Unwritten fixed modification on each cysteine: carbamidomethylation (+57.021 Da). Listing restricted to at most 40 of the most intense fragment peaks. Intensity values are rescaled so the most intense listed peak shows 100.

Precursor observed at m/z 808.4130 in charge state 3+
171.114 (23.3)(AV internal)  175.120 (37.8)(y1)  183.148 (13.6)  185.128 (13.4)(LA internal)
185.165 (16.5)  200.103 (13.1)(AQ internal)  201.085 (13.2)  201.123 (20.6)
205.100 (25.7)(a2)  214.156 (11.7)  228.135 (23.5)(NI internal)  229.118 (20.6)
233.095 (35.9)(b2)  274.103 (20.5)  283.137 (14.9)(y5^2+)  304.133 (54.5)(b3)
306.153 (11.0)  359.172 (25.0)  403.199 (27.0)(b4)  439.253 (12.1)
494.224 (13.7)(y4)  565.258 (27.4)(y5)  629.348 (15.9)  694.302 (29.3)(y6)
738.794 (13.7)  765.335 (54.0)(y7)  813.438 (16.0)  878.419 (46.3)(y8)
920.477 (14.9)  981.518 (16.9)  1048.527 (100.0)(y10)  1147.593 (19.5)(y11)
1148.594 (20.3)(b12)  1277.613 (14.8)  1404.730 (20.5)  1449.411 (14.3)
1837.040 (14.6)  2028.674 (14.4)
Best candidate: TMAVIGYGNIGAQVGILAEAMGMR
Confidence: very high
Theoretical neutral mass: 2422.2171 Da
Cleavages seen: 12 of 23
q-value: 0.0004
Taxon: Cupriavidus metallidurans

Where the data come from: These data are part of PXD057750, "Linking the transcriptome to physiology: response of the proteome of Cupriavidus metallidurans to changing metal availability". Sample: Cupriavidus metallidurans CH34. Conditions of this sample: medium: Tris-buffered mineral salt medium with sodium gluconate. Cleavage enzyme: trypsin. Fragmentation: HCD; instrument: Orbitrap Exploris 480.